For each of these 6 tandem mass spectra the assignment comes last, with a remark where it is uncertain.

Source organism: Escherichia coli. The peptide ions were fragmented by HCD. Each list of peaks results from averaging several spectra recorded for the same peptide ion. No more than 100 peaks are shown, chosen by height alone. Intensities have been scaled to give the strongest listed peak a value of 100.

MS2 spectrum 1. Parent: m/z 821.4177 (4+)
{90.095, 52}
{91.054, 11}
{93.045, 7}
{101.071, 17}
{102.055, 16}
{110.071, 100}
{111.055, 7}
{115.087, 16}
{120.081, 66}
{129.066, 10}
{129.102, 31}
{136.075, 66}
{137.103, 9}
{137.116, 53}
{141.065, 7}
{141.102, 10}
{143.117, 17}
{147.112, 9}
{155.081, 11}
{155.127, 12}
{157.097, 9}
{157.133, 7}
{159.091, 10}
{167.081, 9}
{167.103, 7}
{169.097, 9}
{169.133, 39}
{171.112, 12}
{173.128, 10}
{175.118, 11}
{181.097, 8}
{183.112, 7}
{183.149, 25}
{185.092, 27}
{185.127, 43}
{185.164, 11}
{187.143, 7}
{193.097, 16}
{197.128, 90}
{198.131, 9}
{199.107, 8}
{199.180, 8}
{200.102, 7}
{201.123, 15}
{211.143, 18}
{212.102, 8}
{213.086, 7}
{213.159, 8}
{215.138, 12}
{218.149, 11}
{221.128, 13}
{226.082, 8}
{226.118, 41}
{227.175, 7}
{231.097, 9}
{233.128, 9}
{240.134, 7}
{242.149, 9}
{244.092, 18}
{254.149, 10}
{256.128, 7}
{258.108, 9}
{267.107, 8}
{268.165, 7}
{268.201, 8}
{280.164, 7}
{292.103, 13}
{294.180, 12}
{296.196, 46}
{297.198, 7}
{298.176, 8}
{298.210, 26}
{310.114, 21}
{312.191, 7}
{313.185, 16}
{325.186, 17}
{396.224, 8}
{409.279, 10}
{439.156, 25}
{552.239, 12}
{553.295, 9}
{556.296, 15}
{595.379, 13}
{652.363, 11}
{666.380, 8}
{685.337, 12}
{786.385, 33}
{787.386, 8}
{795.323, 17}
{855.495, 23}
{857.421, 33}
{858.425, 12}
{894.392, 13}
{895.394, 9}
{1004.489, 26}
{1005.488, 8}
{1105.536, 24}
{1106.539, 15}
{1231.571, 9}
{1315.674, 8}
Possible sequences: {"GDHELNEVKAEKL[+15.9949]PQVASPLTFATEEEIR[+15.9949]": "weak"}
Assigned peaks: b3 310.114, b4 439.156, b5 552.239, b7 795.323, b8 894.392, b3-H2O 292.103, immonium Q 101.071, immonium E 102.055, immonium H 110.071, immonium F 120.081, b8 M+1 895.394

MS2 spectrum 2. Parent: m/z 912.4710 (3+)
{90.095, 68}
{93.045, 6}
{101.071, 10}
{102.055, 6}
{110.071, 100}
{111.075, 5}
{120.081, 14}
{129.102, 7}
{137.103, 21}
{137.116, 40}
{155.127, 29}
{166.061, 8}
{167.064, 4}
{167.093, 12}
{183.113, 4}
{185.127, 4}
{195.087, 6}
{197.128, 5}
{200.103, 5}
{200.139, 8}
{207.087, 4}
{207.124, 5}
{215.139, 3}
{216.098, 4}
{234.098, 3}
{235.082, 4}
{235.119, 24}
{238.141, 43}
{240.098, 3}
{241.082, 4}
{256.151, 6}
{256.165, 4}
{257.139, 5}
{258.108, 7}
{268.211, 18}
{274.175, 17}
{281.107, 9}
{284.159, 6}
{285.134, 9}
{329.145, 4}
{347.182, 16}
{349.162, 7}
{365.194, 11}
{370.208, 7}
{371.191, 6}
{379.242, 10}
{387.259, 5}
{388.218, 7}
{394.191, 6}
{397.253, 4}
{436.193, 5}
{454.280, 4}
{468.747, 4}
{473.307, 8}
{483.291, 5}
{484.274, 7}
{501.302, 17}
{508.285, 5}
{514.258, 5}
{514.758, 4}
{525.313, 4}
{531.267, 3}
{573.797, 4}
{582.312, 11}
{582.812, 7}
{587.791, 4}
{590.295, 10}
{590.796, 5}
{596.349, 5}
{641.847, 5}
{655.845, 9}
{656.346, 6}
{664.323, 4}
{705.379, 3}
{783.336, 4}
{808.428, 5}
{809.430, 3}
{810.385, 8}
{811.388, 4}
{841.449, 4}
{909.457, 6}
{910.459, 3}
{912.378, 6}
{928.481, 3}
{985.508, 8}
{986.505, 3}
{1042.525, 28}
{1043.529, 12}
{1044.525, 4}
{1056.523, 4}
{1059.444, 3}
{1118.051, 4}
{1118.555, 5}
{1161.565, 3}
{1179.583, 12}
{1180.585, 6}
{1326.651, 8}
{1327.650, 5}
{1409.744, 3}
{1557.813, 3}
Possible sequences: {"K[+8.0142]HNLPHNSLNFVFHGGSGSTAQEIK[+8.0142]": "very strong"}
Matched intensity: 65% | Organism: Escherichia coli
Assigned peaks: y1 155.127, y2 268.211, y3 397.253, y4 525.313, y5 596.349, y8 841.449, y9 928.481, y10 985.508, y11 1042.525, y12 1179.583, y12²⁺ 590.295, y13 1326.651, y21²⁺ 1118.051, b2 274.175, b3 388.218, b4 501.302, b8²⁺ 468.747, b10²⁺ 582.312, b11²⁺ 655.845, b12 1409.744, b12²⁺ 705.379, y1-H2O 137.116, y3-H2O 379.242, y4-NH3 508.285, y12-H2O 1161.565, b2-H2O 256.165, b3-H2O 370.208, b3-NH3 371.191, b4-H2O 483.291, b4-NH3 484.274, b10-NH3²⁺ 573.797, a4 473.307, int(HG-CO) 167.093, int(HG) 195.087, int(AQ) 200.103, int(PH-CO) 207.124, int(PH) 235.119, int(QE-H2O) 240.098, int(FH-CO) 257.139, int(QE) 258.108, int(FH) 285.134, int(AQE) 329.145, int(PHN) 349.162, int(HNL) 365.194, int(PHNS) 436.193, int(FVFH) 531.267, immonium Q 101.071, immonium E 102.055, immonium H 110.071, immonium F 120.081, immonium H M+1 111.075, b10²⁺ M+1 582.812, y12²⁺ M+1 590.796, b11²⁺ M+1 656.346, y10 M+1 986.505, y11 M+1 1043.529, y11 M+2 1044.525, y21²⁺ M+1 1118.555, y12 M+1 1180.585, y13 M+1 1327.650

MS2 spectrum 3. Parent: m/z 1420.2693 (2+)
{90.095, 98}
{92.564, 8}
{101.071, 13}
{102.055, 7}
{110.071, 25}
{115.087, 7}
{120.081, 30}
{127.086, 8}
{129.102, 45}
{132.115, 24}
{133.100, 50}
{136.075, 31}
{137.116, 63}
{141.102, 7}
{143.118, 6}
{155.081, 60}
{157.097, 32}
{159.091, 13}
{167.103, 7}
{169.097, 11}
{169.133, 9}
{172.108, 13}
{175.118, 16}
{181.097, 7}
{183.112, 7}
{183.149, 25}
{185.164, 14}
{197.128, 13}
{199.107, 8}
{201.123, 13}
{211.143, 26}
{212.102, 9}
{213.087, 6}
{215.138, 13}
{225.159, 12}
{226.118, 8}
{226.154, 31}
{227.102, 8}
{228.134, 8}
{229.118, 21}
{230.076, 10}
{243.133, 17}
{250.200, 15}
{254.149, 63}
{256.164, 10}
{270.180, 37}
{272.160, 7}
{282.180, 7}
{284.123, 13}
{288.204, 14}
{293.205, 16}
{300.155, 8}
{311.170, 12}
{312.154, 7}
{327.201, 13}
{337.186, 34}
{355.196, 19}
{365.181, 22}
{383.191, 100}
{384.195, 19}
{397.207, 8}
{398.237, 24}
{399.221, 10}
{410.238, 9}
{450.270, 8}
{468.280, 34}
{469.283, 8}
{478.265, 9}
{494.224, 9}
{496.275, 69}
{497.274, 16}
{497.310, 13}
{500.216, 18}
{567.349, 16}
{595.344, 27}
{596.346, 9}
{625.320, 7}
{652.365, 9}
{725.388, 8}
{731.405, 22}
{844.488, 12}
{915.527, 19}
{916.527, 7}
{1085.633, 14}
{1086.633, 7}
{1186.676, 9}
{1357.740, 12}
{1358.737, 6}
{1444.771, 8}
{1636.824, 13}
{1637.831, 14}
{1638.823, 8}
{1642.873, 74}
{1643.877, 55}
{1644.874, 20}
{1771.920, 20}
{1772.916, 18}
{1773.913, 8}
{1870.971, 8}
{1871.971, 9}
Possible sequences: {"GVLK[+43.0058]PGVELVEPTSGNTGIALAYVAAAR[+43.0058]": "weak", "QGLSRVVLSAGARNLLQHYSFPGNVR": "very weak"}
Different peptides fit this precursor.
Assigned peaks for the first candidate: b2 157.097, b3 270.180, b6 595.344, b14²⁺ 725.388, a2 129.102, immonium E 102.055, immonium Y 136.075, b6 M+1 596.346

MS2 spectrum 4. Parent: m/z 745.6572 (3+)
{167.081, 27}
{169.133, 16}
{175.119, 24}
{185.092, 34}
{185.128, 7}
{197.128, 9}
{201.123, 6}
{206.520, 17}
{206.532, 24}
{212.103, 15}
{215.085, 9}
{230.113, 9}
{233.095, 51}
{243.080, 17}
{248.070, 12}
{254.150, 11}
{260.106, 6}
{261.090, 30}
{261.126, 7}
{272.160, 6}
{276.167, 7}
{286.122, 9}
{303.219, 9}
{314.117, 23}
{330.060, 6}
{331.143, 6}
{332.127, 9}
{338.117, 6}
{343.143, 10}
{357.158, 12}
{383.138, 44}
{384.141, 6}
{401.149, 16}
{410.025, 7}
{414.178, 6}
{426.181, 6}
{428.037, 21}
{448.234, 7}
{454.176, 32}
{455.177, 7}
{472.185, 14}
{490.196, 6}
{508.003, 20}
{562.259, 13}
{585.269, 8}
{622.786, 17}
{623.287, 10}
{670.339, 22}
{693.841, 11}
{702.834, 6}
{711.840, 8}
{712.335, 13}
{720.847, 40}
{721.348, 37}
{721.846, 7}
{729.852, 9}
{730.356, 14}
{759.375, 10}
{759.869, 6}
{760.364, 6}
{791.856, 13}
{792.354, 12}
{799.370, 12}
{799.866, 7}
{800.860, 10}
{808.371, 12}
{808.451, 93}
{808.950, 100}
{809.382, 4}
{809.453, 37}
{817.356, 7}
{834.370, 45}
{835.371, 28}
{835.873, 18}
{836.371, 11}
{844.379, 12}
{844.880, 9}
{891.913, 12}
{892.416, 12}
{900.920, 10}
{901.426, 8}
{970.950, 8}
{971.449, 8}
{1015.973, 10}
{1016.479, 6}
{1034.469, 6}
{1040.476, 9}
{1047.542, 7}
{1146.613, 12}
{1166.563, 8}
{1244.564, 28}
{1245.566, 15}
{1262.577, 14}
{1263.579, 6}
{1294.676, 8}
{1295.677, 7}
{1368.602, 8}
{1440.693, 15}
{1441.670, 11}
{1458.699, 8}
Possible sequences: {"EMASALS[+79.9663]CPVGFKNGTDGNTR": "strong"}
Matched intensity: 24% | Organism: Escherichia coli
Assigned peaks: y1 175.119, y2 276.167, y5 562.259, y8 834.370, y11 1166.563, b2 261.090, b3 332.127, b5 490.196, b2-H2O 243.080, b3-H2O 314.117, b4-H2O 401.149, b5-H2O 472.185, b6-H2O 585.269, a2 233.095, int(ASA-H2O) 212.103, int(ASA) 230.113, int(PVG) 254.150, int(SAL) 272.160, int(CPVG) 357.158, y8 M+1 835.371, y8 M+2 836.371

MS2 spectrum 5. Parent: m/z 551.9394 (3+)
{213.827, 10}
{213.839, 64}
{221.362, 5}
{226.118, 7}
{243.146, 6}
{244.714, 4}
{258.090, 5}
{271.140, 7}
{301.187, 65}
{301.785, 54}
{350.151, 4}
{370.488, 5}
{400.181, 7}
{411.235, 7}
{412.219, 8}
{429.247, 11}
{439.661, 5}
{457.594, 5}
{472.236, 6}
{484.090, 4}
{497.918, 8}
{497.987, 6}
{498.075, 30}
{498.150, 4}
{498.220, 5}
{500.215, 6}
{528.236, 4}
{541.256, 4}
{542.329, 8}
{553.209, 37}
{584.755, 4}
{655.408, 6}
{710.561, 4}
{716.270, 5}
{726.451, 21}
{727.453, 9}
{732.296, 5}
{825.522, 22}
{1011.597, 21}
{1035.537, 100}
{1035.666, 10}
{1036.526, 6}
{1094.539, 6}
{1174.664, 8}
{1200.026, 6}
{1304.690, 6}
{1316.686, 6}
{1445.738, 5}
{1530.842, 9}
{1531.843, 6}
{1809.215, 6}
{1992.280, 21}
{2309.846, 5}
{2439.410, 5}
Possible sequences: {"GNVEY[+79.9663]WVALIQPGK": "very strong"}
Matched intensity: 28% | Organism: Escherichia coli
Assigned peaks: y3 301.187, y4 429.247, y5 542.329, y6 655.408, y7 726.451, y8 825.522, y9 1011.597, b3 271.140, b4 400.181, y4-H2O 411.235, y4-NH3 412.219, a3 243.146, y7 M+1 727.453

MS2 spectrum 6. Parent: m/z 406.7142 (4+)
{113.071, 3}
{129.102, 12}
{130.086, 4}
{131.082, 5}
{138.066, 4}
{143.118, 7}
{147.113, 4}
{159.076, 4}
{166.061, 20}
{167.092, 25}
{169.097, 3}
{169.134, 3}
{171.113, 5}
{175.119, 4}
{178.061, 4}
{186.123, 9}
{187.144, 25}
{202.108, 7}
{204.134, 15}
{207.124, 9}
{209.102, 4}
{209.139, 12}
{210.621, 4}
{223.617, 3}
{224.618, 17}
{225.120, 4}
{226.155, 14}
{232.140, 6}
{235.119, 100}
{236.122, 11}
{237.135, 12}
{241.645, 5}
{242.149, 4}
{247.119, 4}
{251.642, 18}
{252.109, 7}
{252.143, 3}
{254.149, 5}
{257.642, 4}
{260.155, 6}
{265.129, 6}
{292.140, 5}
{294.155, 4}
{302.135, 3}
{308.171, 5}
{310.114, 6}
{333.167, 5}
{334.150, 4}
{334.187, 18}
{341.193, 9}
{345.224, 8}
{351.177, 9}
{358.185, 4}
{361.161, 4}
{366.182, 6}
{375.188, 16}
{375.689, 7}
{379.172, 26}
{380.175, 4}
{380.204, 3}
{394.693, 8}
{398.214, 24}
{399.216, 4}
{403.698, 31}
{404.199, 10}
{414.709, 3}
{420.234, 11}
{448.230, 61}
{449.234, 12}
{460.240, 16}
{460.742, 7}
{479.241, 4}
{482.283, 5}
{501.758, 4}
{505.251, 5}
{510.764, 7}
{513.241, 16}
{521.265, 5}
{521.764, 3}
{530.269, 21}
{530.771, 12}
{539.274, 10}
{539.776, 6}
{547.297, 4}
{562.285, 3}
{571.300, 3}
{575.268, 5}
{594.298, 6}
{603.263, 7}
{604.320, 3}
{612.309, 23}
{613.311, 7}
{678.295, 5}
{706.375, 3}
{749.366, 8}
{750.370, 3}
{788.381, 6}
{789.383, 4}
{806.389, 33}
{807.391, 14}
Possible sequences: {"PHVNVGTIGHVDH[+57.0215]GK": "strong"}
Matched intensity: 68%
Assigned peaks: y1 147.113, y2 204.134, y3 398.214, y4 513.241, y5 612.309, y6 749.366, y6²⁺ 375.188, y7 806.389, y7²⁺ 403.698, y8²⁺ 460.240, y9²⁺ 510.764, y10²⁺ 539.274, b2 235.119, b3 334.187, b4 448.230, b4²⁺ 224.618, b5 547.297, b6 604.320, y1-H2O 129.102, y1-NH3 130.086, y2-H2O 186.123, y3-H2O 380.204, y5-H2O 594.298, y6-H2O²⁺ 366.182, y7-H2O 788.381, y7-H2O²⁺ 394.693, y9-H2O²⁺ 501.758, b5-NH3 530.269, a2 207.124, a4 420.234, int(GT-CO) 131.082, int(IG-CO) 143.118, int(GT) 159.076, int(IG) 171.113, int(HV-CO) 209.139, int(HV) 237.135, int(H[+57.0215]G) 252.109, int(GHV) 294.155, int(IGH) 308.171, int(DH[+57.0215]) 310.114, int(HVN) 351.177, b4²⁺ M+1 225.120, b2 M+1 236.122, y6²⁺ M+1 375.689, y3 M+1 399.216, y7²⁺ M+1 404.199, b4 M+1 449.234, y8²⁺ M+1 460.742, y10²⁺ M+1 539.776, y5 M+1 613.311, y6 M+1 750.370, y7-H2O M+1 789.383, y7 M+1 807.391